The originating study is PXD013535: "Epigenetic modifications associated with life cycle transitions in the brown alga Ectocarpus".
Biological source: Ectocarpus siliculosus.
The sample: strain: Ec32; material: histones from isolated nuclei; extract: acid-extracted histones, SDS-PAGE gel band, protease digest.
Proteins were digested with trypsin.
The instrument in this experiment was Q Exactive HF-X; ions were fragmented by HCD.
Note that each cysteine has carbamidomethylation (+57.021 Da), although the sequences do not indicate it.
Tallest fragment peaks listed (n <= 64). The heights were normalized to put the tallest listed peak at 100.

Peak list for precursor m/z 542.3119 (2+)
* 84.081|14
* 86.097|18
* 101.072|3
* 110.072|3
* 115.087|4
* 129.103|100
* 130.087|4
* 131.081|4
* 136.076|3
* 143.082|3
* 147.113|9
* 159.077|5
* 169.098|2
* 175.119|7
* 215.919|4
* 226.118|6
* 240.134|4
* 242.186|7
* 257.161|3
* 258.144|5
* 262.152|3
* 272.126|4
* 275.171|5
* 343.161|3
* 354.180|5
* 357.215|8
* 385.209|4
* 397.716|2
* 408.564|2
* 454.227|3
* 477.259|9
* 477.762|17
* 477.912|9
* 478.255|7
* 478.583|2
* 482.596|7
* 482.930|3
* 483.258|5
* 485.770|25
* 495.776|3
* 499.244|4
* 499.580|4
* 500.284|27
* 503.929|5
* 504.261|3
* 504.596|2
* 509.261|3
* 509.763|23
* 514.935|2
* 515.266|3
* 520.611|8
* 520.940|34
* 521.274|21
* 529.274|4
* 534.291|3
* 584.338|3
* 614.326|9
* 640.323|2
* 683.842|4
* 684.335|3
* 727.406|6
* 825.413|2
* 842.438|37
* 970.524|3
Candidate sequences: {"IKDLNPQQK": "confident"}
Mods: none; Chemical formula: C47H82N14O15; Precursor mass error: +0.8 ppm; Intensity explained: 56%; Bonds covered: 7 of 8; Protein match: Uncharacterized protein (Esi_0020_0174, D8LI04); Precursor neutral mass: 1082.609 Da; Order not fixed by the main ion series: P6-Q7
Fragment annotation: y1 = 147.113, y2 = 275.171, y4 = 500.284, y5 = 614.326, y6 = 727.406, y7 = 842.438, y8 = 970.524, y8++ = 485.770, b2 = 242.186, b3 = 357.215, b5 = 584.338, y1-H2O = 129.103, y1-NH3 = 130.087, y2-H2O = 257.161, y2-NH3 = 258.144, y4-NH3 = 483.258, y7-NH3 = 825.413, y8-NH3++ = 477.259, int(DLN) = 343.161, int(PQQ) = 354.180, imm. K-NH3 = 84.081, imm. L/I = 86.097, imm. Q = 101.072